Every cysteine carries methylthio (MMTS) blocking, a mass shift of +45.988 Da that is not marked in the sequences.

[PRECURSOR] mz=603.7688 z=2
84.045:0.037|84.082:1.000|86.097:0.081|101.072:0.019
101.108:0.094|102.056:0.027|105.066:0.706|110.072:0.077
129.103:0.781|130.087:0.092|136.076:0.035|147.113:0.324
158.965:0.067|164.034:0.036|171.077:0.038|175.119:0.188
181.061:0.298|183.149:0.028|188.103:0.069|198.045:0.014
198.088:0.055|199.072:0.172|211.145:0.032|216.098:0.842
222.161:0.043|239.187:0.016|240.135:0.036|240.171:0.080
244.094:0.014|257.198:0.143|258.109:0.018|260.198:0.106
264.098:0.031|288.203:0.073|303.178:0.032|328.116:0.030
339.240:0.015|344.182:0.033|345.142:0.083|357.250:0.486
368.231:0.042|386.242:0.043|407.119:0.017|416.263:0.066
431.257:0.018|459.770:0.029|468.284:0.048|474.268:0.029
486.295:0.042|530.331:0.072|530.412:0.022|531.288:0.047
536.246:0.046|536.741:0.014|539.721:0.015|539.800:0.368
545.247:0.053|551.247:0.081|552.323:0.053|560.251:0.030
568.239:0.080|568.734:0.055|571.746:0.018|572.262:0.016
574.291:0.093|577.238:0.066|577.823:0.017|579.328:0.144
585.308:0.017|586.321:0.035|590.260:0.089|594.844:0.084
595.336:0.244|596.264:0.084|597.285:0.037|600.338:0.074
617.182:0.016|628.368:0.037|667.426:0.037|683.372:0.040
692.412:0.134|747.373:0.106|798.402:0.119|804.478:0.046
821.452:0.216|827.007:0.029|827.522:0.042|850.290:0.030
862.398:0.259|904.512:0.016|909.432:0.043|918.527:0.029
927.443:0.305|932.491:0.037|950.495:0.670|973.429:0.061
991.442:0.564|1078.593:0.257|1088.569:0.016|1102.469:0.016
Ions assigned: E-H2O immonium at 84.045, K-NH3 immonium at 84.082, L/I immonium at 86.097, Q immonium at 101.072, K immonium at 101.108, E immonium at 102.056, y1-H2O at 129.103, y1-NH3 at 130.087, y1 at 147.113, a2 at 188.103, b2-H2O at 198.088, b2-NH3 at 199.072, b2 at 216.098, y2 at 260.198, b3-NH3 at 328.116, y3-H2O at 339.240, b3 at 345.142, y3 at 357.250, y4-H2O at 468.284, y4 at 486.295, y9-H2O(2+) at 551.247, y9(2+) at 560.251, y5 at 600.338, y6-CH4SO at 683.372, y6 at 747.373, y7-CH4SO at 798.402, b7 at 850.290, y7 at 862.398, y8-CH4SO at 927.443, y8-H2O at 973.429, y8 at 991.442, y9-NH3 at 1102.469
Potential peptides:
- SQEDM[Oxidation]NEPLK, probability 99%
Mods: oxidation on M5
Elemental formula: C48H79N13O21S
Calculated mass: 1205.5234 Da
Share of listed intensity explained: 52%
Bond coverage: 9 of 9
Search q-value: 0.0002
Species: Homo sapiens
Neutral mass: 1205.523 Da
Order taken from the database: none

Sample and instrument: Species sampled: Homo sapiens. The study identifies PHF3 as a reader of the phosphorylated RNA polymerase II C-terminal domain and a regulator of transcription and mRNA stability. This dataset maps the PHF3 interactome: FLAG-tagged PHF3 was transiently expressed in HEK293T cells and immunoprecipitated with anti-FLAG beads, with empty-vector immunoprecipitations as controls, across several independent experiments. Sample details: strain: HEK293T; material: cells (anti-FLAG immunoprecipitate); treatment: empty vector control; time: 48 h after transfection; extract: glycine eluate, trypsin digest. The proteins underwent trypsin digestion. MS2 spectra: HCD, acquired on Q Exactive.